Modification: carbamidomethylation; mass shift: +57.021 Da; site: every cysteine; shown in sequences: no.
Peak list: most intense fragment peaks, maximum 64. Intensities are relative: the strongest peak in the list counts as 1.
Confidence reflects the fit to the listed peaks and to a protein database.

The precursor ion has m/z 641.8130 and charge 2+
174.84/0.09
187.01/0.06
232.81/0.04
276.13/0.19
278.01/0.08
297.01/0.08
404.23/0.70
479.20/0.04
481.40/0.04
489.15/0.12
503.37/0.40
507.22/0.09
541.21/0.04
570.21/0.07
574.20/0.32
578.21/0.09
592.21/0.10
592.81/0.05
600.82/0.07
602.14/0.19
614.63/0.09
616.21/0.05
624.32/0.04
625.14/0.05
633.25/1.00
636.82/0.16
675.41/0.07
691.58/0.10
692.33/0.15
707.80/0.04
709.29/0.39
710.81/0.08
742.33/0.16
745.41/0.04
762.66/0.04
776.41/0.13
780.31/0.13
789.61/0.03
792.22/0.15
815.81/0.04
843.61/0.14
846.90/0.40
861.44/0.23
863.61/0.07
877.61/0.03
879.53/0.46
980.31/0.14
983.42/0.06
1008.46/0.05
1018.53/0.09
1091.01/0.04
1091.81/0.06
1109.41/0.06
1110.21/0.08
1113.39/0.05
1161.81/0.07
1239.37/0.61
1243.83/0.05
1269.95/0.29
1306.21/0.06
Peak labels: {"404.23": "y3", "879.53": "b9", "503.37": "y4", "709.29": "b7", "574.20": "y5", "861.44": "b9-H2O", "276.13": "y2", "692.33": "b7-NH3", "776.41": "y7", "780.31": "b8", "489.15": "b5-H2O", "507.22": "b5", "479.20": "a5"}
Possible identities:
  GSFNTMAAVQTR 0.99
Elemental formula: C53H87N17O18S
Calculated mass: 1281.6136 Da
Error: -1.7 ppm
Bonds covered: 5 of 11
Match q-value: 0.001
Protein: Uncharacterized protein (dnm_047590, A0A975BNW1)
Residues: 23-34
Organism: Desulfonema magnum
Precursor neutral mass: 1281.611 Da
Order not fixed by the main ion series: G1-T5, M6-A7, T11-R12

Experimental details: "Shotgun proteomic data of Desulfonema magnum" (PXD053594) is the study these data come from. The sample originates from Desulfonema magnum str. Montpellier. Sample details: material: cells; medium: succinate; extract: whole-cell lysate, in-solution tryptic digest (shotgun). Protease: trypsin. Which instrument? Bruker Daltonics amaZon series. Fragment masses are of low resolution, good to about 0.5 m/z.